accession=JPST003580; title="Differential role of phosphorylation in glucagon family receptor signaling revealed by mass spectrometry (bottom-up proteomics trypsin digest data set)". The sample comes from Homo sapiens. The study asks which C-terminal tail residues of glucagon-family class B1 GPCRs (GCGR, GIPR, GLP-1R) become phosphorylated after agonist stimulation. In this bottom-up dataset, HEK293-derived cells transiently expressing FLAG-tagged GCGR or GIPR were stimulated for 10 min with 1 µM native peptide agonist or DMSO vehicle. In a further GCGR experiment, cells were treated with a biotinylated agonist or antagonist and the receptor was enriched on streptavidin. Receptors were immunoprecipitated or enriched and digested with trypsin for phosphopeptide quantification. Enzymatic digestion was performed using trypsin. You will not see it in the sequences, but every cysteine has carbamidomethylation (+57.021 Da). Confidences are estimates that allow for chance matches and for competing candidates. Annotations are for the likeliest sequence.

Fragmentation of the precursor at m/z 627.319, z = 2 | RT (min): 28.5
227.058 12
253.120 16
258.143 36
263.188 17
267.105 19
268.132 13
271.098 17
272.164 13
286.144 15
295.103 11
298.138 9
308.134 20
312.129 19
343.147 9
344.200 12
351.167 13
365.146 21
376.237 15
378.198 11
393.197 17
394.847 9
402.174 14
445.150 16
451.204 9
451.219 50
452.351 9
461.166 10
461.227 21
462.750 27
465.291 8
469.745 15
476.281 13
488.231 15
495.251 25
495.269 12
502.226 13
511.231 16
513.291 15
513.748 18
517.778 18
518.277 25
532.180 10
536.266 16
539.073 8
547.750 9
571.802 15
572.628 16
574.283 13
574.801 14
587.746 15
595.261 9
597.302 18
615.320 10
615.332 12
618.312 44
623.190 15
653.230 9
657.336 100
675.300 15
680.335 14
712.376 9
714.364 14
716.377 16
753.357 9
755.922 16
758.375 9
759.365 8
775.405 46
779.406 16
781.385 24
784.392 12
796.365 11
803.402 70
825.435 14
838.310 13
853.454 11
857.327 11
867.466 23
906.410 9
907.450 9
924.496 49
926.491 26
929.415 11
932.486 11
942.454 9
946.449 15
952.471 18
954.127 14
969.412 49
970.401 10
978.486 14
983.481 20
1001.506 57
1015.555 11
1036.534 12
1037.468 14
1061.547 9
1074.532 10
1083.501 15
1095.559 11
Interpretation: not identified